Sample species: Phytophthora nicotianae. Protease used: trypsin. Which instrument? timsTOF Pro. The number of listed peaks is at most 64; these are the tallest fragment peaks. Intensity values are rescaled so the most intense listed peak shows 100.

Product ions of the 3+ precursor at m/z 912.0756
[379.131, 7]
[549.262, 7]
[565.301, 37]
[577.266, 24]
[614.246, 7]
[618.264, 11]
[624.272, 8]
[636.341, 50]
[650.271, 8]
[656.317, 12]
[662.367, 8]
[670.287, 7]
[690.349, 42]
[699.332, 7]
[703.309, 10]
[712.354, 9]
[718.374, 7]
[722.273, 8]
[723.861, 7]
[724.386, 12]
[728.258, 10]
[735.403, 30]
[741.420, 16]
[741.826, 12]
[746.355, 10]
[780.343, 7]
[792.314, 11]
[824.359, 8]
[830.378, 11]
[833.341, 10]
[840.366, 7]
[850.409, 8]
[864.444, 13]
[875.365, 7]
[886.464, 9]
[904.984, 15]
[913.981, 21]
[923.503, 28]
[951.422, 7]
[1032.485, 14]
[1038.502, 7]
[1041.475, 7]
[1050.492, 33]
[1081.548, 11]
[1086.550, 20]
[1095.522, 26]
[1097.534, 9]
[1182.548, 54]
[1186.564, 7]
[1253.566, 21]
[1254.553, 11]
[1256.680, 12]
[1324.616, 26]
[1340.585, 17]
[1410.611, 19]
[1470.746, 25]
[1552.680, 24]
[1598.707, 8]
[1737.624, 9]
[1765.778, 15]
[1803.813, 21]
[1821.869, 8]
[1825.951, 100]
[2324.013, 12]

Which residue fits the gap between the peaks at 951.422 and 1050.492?
Subtraction gives 99.070, which matches the residue mass of valine (V) (99.068).

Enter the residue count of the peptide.
A total of 25 residues.

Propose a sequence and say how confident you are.
DLYGQIC(+57.02)TVC(+57.02)EAAASGC(+71.04)EVAPSSFK
Estimated probability: 0.90
Other contenders: n/a

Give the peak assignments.
565.301: y5
577.266: b5
636.341: y6
690.349: b6
718.374: y7-NH3
735.403: y7
833.341: b7-NH3
864.444: y8
951.422: b8
1032.485: b9-H2O
1038.502: y9
1050.492: b9
1095.522: y10
1182.548: y11
1253.566: y12
1324.616: y13
1410.611: b12
1552.680: b14
1765.778: y17-H2O

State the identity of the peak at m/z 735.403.
m/z 735.403 is labelled y7, which refers to the last 7 residues (VAPSSFK), charge 1+.

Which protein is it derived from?
Secreted protein (AM587_10007727, A0A0W8CTG8), residues 367 to 391 (other genes whose proteins hold it: 1).